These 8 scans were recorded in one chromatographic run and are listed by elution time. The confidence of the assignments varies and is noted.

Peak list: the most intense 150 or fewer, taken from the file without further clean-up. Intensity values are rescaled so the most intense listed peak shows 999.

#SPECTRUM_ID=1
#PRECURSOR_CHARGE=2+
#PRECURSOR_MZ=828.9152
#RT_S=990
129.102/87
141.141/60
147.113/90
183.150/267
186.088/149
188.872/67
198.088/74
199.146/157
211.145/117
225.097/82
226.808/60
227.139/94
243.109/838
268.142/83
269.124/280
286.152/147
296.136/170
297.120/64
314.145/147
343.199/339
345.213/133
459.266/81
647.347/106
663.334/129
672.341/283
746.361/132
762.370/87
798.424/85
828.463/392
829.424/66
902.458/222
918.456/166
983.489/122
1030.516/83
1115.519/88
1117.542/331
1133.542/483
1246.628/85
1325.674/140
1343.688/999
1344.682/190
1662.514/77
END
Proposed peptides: {"ANGAPISQGVDTANP(+15.99)TK": "15%", "ANGAP(+15.99)ISQGVDTANPTK": "10%", "other": "75%"}
Neutral mass: 1655.816 Da
Peaks accounted for under the best match: 1343.69: y13, 243.11: b3, 1133.54: y11, 343.20: y3-H2O, 672.34: y13++, 183.15: internal PI-CO, 1344.68: y13 13C, 296.14: b4-H2O, 918.46: y9, 186.09: b2, 286.15: a4, 314.15: b4, 1325.67: y13-H2O, 663.33: y13-H2O++, 211.15: internal PI, 647.35: y6, 147.11: y1, 1115.52: y11-H2O, 762.37: y7, 129.10: y1-H2O, 1246.63: y12, 225.10: b3-H2O, 297.12: b4-NH3

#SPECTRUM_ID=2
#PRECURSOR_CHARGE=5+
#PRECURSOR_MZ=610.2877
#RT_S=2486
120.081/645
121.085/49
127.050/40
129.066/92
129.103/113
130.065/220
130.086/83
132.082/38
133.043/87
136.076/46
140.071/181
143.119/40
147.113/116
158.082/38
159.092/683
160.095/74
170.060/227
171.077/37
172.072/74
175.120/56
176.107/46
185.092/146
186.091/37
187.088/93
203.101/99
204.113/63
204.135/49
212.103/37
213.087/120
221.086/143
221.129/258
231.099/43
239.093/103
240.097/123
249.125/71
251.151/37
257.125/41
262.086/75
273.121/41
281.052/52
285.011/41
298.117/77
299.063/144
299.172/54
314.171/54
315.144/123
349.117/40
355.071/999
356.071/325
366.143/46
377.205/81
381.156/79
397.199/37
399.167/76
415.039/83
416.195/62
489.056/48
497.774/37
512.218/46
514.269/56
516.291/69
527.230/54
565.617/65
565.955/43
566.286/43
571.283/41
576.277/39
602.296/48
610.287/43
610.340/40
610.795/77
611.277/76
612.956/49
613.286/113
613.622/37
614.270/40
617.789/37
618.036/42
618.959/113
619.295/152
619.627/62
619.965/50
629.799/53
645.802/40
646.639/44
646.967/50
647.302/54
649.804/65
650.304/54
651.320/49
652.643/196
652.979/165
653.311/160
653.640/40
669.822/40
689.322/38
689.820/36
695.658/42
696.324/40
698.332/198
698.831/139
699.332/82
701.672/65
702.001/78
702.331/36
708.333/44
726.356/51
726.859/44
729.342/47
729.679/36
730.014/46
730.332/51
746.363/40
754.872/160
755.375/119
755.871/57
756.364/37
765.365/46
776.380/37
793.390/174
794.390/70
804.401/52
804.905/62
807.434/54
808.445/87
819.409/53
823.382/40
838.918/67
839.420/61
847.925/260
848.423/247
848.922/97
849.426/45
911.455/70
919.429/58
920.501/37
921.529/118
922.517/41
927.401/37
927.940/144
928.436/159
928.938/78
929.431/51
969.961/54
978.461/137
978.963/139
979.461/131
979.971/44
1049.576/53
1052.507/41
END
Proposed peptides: {"ETWQQGNTFTC(+57.02)SVLHEGLH(+57.02)NHHTEK": "25%", "ETWQQGNTFTC(+57.02)SVLHE(+57.02)GLHNHHTEK": "5%", "other": "70%"}
Neutral mass: 3046.402 Da
Peaks accounted for under the best match: 159.09: Imm-W, 120.08: Imm-F, 847.93: y14++, 848.42: y14++ 13C, 698.33: y11++, 652.64: y16+++, 652.98: y16+++ 13C, 754.87: y12++, 653.31: y16+++ 13C2, 928.44: y15++ 13C, 619.30: y15+++ 13C, 927.94: y15++, 978.96: y16++ 13C, 698.83: y11++ 13C, 978.46: y16++, 979.46: y16++ 13C2, 213.09: b2-H2O, 755.38: y12++ 13C, 147.11: y1, 129.10: y1-H2O, 618.96: y15+++, 203.10: a2, 848.92: y14++ 13C2, 133.04: Imm-C(cam), 130.09: y1-NH3, 699.33: y11++ 13C2, 377.21: y3, 928.94: y15++ 13C2, 702.00: y17+++ 13C, 399.17: b3-H2O, 160.10: Imm-W 13C, 249.13: y4-NH3++, 838.92: y14-H2O++, 701.67: y17+++, 565.62: y14+++, 804.91: y13++ 13C, 619.63: y15+++ 13C2, 416.20: internal TWQ, 839.42: y14-H2O++ 13C, 919.43: y15-NH3++, 755.87: y12++ 13C2, 514.27: y4, 969.96: y16-NH3++, 527.23: b4-H2O, 629.80: y10++, 804.40: y13++, 619.97: y15+++ 13C3, 651.32: y5, 121.09: Imm-F 13C, 765.37: y6, 849.43: y14++ 13C3, 979.97: y16++ 13C3, 231.10: b2, 610.29: precursor^5, 566.29: y14+++ 13C2, 565.96: y14+++ 13C, 273.12: internal GNT, 653.64: y16+++ 13C3, 746.36: y12-NH3++, 349.12: internal TC(+57.02)S, 689.32: y11-H2O++, 927.40: b8-H2O, 702.33: y17+++ 13C2, 689.82: y11-H2O++ 13C

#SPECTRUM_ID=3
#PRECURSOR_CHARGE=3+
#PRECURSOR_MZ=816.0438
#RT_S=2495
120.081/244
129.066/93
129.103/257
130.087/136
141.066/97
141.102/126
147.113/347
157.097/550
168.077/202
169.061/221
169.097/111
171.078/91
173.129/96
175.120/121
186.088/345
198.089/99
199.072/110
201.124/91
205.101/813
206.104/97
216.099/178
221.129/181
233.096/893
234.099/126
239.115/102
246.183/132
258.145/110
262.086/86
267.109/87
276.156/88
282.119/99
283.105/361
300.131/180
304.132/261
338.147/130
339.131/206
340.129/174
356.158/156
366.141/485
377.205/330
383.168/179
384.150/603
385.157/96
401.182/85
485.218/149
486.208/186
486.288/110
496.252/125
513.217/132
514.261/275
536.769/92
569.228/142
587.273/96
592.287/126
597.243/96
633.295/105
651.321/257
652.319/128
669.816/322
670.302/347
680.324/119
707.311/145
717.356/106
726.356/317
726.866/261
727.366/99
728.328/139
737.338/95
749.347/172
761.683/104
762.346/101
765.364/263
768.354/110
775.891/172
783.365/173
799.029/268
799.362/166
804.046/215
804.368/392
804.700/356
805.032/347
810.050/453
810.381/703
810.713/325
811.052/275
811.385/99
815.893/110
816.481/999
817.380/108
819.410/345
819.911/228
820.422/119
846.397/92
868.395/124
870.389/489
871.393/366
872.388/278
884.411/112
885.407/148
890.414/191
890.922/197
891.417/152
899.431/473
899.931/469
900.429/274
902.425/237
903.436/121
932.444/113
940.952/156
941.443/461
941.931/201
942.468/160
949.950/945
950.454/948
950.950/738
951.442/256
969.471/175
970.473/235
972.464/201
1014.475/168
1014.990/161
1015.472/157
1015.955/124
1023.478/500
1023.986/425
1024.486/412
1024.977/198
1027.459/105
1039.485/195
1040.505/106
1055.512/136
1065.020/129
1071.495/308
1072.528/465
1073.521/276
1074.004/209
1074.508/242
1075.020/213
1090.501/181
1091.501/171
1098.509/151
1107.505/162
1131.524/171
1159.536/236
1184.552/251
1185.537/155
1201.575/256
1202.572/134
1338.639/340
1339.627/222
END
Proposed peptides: {"QGNTFTC(+57.02)SVLHEGLHNHHTEK": "90%"}
Neutral mass: 2445.110 Da; Specificity: one end was not made by the enzyme
Peaks accounted for: 950.45: y16++ 13C, 949.95: y16++, 950.95: y16++ 13C2, 810.38: precursor-H2O+++ 13C, 384.15: b4-NH3, 1023.48: y17++, 899.43: y15++, 899.93: y15++ 13C, 1072.53: y9, 941.44: y16-NH3++, 810.05: precursor-H2O+++, 1023.99: y17++ 13C, 1024.49: y17++ 13C2, 283.11: b3-NH3, 147.11: y1, 186.09: b2, 819.41: y14++, 1338.64: y11, 377.21: y3, 810.71: precursor-H2O+++ 13C2, 669.82: y11++, 726.36: y12++, 514.26: y4, 811.05: precursor-H2O+++ 13C3, 900.43: y15++ 13C2, 765.36: y6, 129.10: y1-H2O, 651.32: y5, 1201.58: y10, 1184.55: y10-NH3, 120.08: Imm-F, 1074.51: y18++ 13C, 902.43: y7, 1159.54: y20++, 819.91: y14++ 13C, 169.06: b2-NH3, 1074.00: y18++, 168.08: b2-H2O, 890.92: y15-H2O++ 13C, 890.41: y15-H2O++, 1090.50: b10-H2O, 300.13: b3, 383.17: b4-H2O, 216.10: internal NT, 775.89: y13++, 1091.50: b10-H2O 13C, 1014.48: y17-H2O++, 1014.99: y17-NH3++, 940.95: y16-H2O++, 891.42: y15-H2O++ 13C2, 885.41: y7-NH3, 707.31: b13-H2O++, 130.09: y1-NH3, 1055.51: y9-NH3, 1202.57: y10 13C, 1065.02: y18-H2O++, 652.32: y5 13C, 592.29: y10-H2O++, 496.25: y4-H2O, 903.44: y7 13C, 884.41: y7-H2O, 258.15: y2-H2O, 717.36: y12-H2O++, 239.12: internal HT, 282.12: b3-H2O, 198.09: internal NT-H2O, 385.16: b4-NH3 13C, 536.77: y9++, 276.16: y2, 267.11: internal HE, 262.09: internal TC(+57.02), 401.18: b4

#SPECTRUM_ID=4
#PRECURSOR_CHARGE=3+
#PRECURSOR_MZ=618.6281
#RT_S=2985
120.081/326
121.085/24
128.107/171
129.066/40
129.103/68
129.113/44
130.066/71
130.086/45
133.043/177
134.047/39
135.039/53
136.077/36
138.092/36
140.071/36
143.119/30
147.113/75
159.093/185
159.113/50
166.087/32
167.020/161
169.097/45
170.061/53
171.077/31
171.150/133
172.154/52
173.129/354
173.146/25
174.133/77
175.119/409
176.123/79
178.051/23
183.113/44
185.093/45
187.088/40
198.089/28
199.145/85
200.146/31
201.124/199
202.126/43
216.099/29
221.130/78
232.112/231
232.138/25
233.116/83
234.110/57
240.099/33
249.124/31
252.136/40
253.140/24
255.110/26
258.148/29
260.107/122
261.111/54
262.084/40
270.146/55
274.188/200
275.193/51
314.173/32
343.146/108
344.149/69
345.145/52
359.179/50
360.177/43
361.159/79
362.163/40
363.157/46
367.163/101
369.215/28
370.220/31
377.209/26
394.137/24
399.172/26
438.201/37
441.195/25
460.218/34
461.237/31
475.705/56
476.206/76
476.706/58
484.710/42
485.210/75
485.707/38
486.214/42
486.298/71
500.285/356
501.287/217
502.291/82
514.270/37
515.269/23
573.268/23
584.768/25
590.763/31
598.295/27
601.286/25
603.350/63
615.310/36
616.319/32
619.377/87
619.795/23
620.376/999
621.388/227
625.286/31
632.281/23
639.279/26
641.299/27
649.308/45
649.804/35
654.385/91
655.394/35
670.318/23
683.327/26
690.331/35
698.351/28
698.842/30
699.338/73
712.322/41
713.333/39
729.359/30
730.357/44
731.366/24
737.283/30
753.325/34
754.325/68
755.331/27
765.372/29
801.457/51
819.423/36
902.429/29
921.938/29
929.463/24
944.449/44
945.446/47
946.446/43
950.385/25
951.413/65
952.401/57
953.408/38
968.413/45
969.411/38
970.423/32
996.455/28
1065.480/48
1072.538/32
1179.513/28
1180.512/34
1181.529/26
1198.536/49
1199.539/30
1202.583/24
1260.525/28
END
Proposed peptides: {"VTC(+57.02)VVVDISQNDPEVR + an aluminium ion in place of three protons (+23.958 Da) (site open)": "90%"}
Neutral mass: 1852.862 Da
Peaks accounted for: 175.12: y1, 500.29: y4, 173.13: a2, 501.29: y4 13C, 274.19: y2, 201.12: b2, 133.04: Imm-C(cam), 343.15: b3-H2O, 502.29: y4 13C2, 176.12: y1 13C, 361.16: b3, 174.13: a2 13C, 475.71: y8-H2O++, 275.19: y2 13C, 359.18: internal C(+57.02)VV, 968.41: y8, 183.11: b2-H2O, 129.11: Imm-R, 202.13: b2 13C, 484.71: y8++, 362.16: b3 13C, 134.05: Imm-C(cam) 13C, 969.41: y8 13C, 1180.51: y10-NH3 13C, 460.22: b4, 753.33: y6, 970.42: y8 13C2, 314.17: internal VVD, 1179.51: y10-NH3, 639.28: y5, 441.20: y7++, 950.39: y8-H2O

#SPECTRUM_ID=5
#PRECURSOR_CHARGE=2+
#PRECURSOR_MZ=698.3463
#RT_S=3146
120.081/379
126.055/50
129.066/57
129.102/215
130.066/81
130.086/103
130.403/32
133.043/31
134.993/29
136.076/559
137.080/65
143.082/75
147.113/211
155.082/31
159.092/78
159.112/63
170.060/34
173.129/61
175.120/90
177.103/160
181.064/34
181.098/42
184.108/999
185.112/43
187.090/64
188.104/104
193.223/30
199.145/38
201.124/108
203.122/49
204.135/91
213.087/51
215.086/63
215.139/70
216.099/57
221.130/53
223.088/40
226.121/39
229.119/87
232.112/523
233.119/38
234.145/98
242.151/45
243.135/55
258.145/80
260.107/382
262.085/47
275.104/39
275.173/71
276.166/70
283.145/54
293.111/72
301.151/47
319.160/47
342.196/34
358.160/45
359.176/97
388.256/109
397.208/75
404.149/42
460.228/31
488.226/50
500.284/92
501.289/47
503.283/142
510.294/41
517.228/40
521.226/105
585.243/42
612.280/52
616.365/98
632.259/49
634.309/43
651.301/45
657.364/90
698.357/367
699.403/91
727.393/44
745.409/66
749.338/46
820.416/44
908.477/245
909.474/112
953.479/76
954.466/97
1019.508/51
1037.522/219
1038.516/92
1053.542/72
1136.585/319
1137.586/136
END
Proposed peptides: {"(+57.02)-AMVEYEIDLQK": "85%", "other": "15%"}
From protein: Poly [ADP-ribose] polymerase 1 (PARP1, P09874); Position in protein: 685-695; Neutral mass: 1394.678 Da
Peaks accounted for: 136.08: Imm-Y, 232.11: a2, 260.11: b2, 1136.59: y9, 908.48: y7, 1037.52: y8, 129.10: y1-H2O, 147.11: y1, 503.28: y4, 1137.59: y9 13C, 909.47: y7 13C, 388.26: y3, 201.12: internal VE-CO, 521.23: internal VEYE, 130.09: y1-NH3, 616.37: y5, 359.18: b3, 229.12: internal VE, 258.15: y2-NH3, 275.17: y2, 215.14: internal EI-CO, 745.41: y6, 137.08: Imm-Y 13C, 129.07: b1, 243.14: internal EI, 1019.51: y8-H2O, 242.15: internal LQ, 358.16: internal EID, 727.39: y6-H2O, 634.31: y10++

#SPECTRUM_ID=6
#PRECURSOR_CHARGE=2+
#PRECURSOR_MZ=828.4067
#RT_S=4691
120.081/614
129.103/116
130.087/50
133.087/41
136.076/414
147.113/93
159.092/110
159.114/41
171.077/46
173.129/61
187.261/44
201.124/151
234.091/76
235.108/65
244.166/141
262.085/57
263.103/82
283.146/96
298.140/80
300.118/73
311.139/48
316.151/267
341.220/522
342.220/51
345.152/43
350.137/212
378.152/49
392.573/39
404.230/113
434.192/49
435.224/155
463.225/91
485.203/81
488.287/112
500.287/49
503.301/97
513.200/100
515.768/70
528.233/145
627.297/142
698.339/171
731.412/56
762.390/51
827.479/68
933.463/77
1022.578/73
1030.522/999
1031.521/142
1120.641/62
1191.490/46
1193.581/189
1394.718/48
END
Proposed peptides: {"ISDFYPSDVEVAWK": "99%"}
Neutral mass: 1654.799 Da; Specificity: one end was not made by the enzyme
Peaks accounted for: 1030.52: y9, 120.08: Imm-F, 136.08: Imm-Y, 316.15: b3, 350.14: internal SDF, 1193.58: y10, 435.22: a4, 201.12: b2, 528.23: internal PSDVE, 1031.52: y9 13C, 627.30: internal PSDVEV, 129.10: y1-H2O, 404.23: y3, 159.09: Imm-W, 513.20: internal SDFY, 503.30: y4, 283.15: internal FY-CO, 147.11: y1, 463.23: b4, 263.10: internal DF, 298.14: b3-H2O, 933.46: y8, 300.12: internal PSD, 515.77: y9++, 235.11: internal DF-CO, 173.13: a2, 731.41: y6, 130.09: y1-NH3, 311.14: internal FY

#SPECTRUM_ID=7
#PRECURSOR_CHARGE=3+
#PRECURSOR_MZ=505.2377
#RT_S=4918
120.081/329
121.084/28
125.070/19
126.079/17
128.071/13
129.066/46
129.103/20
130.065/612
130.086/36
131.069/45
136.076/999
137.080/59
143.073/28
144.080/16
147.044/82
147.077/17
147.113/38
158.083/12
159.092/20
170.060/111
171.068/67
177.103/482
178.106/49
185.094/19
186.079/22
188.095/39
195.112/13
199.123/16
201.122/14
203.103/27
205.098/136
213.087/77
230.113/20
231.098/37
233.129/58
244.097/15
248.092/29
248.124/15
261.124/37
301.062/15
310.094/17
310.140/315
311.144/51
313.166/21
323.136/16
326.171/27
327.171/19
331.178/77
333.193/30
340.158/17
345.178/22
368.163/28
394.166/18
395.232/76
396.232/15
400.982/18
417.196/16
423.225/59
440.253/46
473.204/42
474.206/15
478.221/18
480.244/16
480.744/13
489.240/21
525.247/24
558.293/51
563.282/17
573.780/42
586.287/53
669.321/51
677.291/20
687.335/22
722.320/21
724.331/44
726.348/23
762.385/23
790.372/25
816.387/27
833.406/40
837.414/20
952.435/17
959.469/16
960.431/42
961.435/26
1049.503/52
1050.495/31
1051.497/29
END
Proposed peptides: {"GFYPPDIYVEWQ": "60%", "other": "40%"}
Neutral mass: 1512.691 Da
Peaks accounted for: 136.08: Imm-Y, 177.10: a2, 120.08: Imm-F, 310.14: internal PPD, 205.10: b2, 213.09: internal PD, 137.08: Imm-Y 13C, 423.23: internal PPDI, 233.13: internal YP-CO, 586.29: internal PPDIY, 1049.50: y8, 311.14: internal PPD 13C, 178.11: a2 13C, 129.07: y1-H2O, 724.33: y5, 473.20: internal YPPD, 261.12: internal YP, 121.08: Imm-F 13C, 368.16: b3, 326.17: internal PDI, 790.37: b7, 762.39: a7, 159.09: Imm-W, 837.41: y6, 677.29: b6, 185.09: internal PD-CO, 147.08: y1, 952.44: y7, 474.21: internal YPPD 13C, 195.11: internal PP

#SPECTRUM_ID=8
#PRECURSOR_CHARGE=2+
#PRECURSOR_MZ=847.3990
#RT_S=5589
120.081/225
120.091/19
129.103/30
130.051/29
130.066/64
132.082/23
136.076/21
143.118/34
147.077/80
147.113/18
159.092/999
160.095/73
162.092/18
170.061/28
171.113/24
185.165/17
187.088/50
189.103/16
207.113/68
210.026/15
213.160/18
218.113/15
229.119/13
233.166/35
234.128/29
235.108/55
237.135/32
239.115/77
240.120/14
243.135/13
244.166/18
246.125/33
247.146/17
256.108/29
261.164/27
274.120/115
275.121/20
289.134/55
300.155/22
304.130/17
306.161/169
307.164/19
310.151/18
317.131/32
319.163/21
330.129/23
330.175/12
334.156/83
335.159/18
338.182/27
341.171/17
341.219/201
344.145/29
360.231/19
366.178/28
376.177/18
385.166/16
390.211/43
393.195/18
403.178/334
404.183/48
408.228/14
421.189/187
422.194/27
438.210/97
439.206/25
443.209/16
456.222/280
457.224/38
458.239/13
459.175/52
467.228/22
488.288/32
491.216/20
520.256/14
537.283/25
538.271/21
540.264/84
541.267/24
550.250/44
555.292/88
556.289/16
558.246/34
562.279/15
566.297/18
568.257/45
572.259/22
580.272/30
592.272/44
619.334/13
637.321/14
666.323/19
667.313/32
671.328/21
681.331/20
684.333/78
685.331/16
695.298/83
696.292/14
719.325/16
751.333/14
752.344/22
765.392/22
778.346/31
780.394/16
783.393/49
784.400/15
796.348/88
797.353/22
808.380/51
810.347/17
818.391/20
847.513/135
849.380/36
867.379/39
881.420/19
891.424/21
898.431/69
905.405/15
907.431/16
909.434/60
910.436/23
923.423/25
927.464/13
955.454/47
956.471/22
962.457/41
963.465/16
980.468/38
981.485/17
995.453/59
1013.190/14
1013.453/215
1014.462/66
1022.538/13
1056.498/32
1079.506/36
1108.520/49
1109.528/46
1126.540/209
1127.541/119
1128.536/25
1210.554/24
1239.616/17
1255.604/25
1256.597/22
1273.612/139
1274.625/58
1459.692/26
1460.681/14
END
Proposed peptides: {"FSWFIDDVEVHTAQ": "99%"}
Neutral mass: 1692.783 Da; Specificity: one end was not made by the enzyme
Peaks accounted for: 159.09: Imm-W, 403.18: b3-H2O, 456.22: y4, 120.08: Imm-F, 1013.45: y9, 1126.54: y10, 421.19: b3, 306.16: internal WF-CO, 1273.61: y11, 1127.54: y10 13C, 274.12: internal SW, 438.21: y4-H2O, 555.29: y5, 540.26: a4, 334.16: internal WF, 147.08: y1, 684.33: y6, 239.12: internal HT, 160.10: Imm-W 13C, 898.43: y8, 207.11: a2, 1014.46: y9 13C, 995.45: y9-H2O, 1274.63: y11 13C, 235.11: b2, 459.18: internal DDVE, 404.18: b3-H2O 13C, 568.26: b4, 550.25: b4-H2O, 457.22: y4 13C, 246.13: internal SW-CO, 237.14: internal VH, 667.31: y6-NH3, 256.11: internal SW-H2O, 344.15: internal IDD, 130.05: y1-NH3, 366.18: internal EVH, 338.18: internal VHT, 422.19: b3 13C, 1459.69: y12, 537.28: y5-H2O, 1255.60: y11-H2O, 1128.54: y10 13C2, 541.27: a4 13C, 330.13: internal DDV, 765.39: y7-H2O, 1256.60: y11-H2O 13C, 467.23: internal EVHT, 319.16: y3, 275.12: internal SW 13C, 491.22: internal FIDD, 307.16: internal WF-CO 13C, 666.32: y6-H2O, 310.15: internal HTA, 335.16: internal WF 13C, 393.20: a3, 685.33: y6 13C, 218.11: y2, 240.12: internal HT 13C, 229.12: internal ID

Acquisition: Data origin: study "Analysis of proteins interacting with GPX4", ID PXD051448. Origin (species): Homo sapiens. Experimental condition: strain: A375; material: cell lysate; genotype: empty vector; extract: anti-Flag immunoprecipitation. The peptides result from digestion with trypsin. The measurements used LTQ Orbitrap as the mass spectrometer and HCD for fragmentation.